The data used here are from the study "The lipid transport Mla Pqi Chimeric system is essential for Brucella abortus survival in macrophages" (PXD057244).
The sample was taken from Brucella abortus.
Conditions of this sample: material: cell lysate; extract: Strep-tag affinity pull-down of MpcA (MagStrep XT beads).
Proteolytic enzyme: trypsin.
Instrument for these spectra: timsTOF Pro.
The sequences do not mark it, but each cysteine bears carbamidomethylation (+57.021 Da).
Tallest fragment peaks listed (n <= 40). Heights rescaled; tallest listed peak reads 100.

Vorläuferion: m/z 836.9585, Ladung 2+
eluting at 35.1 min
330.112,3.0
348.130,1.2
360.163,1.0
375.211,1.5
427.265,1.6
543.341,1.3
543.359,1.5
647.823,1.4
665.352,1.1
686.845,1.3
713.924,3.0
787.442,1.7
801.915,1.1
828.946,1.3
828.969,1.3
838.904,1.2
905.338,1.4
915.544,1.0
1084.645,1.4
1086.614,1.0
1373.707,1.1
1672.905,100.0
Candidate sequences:
* MDTLQGLKENVIVGR, low
Marked peaks: y(5) (543.36), y(10) (1084.65), y(13)++ (713.92), y(4)-NH3 (427.27), b(3)-H2O (330.11), prec (1672.91)